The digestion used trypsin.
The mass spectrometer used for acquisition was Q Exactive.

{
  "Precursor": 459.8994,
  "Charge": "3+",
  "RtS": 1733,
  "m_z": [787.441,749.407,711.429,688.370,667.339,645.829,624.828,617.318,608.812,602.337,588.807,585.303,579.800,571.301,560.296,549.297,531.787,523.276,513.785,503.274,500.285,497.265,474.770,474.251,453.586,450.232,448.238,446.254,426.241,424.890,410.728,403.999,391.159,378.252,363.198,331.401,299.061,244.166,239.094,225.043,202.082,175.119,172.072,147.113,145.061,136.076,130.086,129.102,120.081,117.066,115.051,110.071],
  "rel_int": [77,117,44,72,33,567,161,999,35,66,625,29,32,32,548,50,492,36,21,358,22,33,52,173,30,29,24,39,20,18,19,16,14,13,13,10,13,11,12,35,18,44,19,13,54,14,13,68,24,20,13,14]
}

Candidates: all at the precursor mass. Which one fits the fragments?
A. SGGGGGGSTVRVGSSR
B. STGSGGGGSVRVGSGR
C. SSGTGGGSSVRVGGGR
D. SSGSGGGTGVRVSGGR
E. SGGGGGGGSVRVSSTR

Selected: E, SGGGGGGGSVRVSSTR. Compare the matched b and y ions: 10 for A, 3 for B, 4 for C, 3 for D and 14 for E.

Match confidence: 0.99
Annotation:
GG internal: 115.051
a2: 117.066
b2: 145.061
GGG internal: 172.072
y1: 175.119
b3: 202.082
y3: 363.198
y8^2: 446.254
y4: 450.232
y9^2: 474.770
y10^2: 503.274
y11-NH3^2: 523.276
y11^2: 531.787
y5: 549.297
y12^2: 560.296
y13-H2O^2: 579.800
y13^2: 588.807
y14-NH3^2: 608.812
y14^2: 617.318
y15^2: 645.829
y6-NH3: 688.370
y7-NH3: 787.441